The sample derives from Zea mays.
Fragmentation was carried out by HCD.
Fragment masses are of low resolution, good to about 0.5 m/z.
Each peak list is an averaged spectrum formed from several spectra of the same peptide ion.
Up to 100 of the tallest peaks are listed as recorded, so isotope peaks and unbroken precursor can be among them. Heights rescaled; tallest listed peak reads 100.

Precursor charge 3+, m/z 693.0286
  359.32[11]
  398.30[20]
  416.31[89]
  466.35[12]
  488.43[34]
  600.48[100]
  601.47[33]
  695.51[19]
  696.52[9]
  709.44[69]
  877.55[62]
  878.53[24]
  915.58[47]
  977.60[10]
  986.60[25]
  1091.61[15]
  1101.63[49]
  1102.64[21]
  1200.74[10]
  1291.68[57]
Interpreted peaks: 359.32: y3, 416.31: y4, 600.48: y6, 915.58: y8, 986.60: y9, 1101.63: y10, 1200.74: y11, 398.30: b4, 709.44: b7, 877.55: b9, 1091.61: b11, 1291.68: b13, 601.47: y6 iso1, 878.53: b9 iso1, 1102.64: y10 iso1
Proposed peptides:
- KPGDPVDPAVDAEWIAGIAR: 99%
Bond coverage: 10 of 19